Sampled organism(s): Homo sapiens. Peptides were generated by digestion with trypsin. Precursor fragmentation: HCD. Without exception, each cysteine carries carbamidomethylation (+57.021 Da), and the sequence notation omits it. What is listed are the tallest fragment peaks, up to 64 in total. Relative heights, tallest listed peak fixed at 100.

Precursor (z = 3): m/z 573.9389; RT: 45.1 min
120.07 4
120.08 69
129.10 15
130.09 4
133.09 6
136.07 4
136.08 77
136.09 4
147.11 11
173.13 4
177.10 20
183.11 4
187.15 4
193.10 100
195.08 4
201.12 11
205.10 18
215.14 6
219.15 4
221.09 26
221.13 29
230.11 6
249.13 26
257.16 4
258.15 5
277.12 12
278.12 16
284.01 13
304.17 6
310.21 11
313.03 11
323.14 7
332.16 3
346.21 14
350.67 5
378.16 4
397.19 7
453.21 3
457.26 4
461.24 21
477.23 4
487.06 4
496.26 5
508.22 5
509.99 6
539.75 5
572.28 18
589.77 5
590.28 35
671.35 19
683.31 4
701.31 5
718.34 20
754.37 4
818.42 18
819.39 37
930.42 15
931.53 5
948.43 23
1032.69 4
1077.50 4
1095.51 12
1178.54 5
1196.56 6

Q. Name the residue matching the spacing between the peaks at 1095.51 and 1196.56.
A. The gap amounts to 101.05; the matching residue is threonine (T) at residue mass 101.05.

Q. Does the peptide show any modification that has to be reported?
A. No reportable modification.

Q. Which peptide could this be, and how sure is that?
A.
#1 GYGFVTFETQEDAQK (prob. 0.99)

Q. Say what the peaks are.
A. 147.11 = y1; 346.21 = y3; 461.24 = y4; 590.28 = y5; 718.34 = y6; 819.39 = y7; 948.43 = y8; 1095.51 = y9; 1196.56 = y10; 221.09 = b2; 278.12 = b3; 129.10 = y1-H2O; 130.09 = y1-NH3; 257.16 = y2-H2O; 258.15 = y2-NH3; 701.31 = y6-NH3; 350.67 = y6-H2O++; 930.42 = y8-H2O; 1077.50 = y9-H2O; 1178.54 = y10-H2O; 589.77 = y10-H2O++; 754.37 = b7-H2O; 193.10 = a2; 173.13 = int. VT-CO; 177.10 = int. GF-CO; 183.11 = int. VT-H2O; 201.12 = int. VT; 205.10 = int. GF; 221.13 = int. TF-CO; 230.11 = int. TQ; 249.13 = int. TF; 277.12 = int. FE; 304.17 = int. GFV; 477.23 = int. VTFE; 120.08 = imm(F); 136.08 = imm(Y)